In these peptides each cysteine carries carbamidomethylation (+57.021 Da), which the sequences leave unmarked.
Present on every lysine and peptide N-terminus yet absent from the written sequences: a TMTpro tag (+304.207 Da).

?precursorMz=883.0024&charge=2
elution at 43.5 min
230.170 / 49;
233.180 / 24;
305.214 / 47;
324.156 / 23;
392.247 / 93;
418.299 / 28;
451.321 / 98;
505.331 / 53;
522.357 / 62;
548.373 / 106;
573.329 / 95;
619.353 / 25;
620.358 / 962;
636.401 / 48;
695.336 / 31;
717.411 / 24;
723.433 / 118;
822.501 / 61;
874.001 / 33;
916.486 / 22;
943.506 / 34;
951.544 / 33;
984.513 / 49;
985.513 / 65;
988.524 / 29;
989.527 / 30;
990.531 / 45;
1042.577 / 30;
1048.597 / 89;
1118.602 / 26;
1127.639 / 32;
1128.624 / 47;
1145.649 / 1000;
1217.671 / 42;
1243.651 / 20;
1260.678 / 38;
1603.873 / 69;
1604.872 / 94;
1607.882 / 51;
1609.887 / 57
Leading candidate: SLDPPEVSNAK (confidence 99%)
Chemical formula: C65[13C]14H131N15[15N]4O25 | Backbone bonds with an ion: 10 of 10 | Protein: A-type potassium channel modulatory protein DPP6 (Dpp6, Q9Z218) | Protein's organism: Mus musculus | Neutral mass: 1763.990 Da | Specificity: one end was not made by the enzyme
Annotation: 451.321 is y1 | 522.357 is y2 | 636.401 is y3 | 723.433 is y4 | 822.501 is y5 | 951.544 is y6 | 1048.597 is y7 | 1145.649 is y8 | 573.329 is y8^2 | 1260.678 is y9 | 392.247 is b1 | 505.331 is b2 | 620.358 is b3 | 717.411 is b4 | 943.506 is b6 | 1042.577 is b7 | 1243.651 is b9 | 1127.639 is y8-18 | 1128.624 is y8-17 | 874.001 is precursor-18^2 | 324.156 is internal PPE | 305.214 is cleaved tag

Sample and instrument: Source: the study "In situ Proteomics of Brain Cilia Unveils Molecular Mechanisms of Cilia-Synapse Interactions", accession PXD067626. This sample is of Mus musculus origin. Sample details: extract: streptavidin-enriched biotinylated proteins; fraction: fraction 5. Enzymatic digestion was performed using trypsin. For these spectra the fragmentation method was HCD.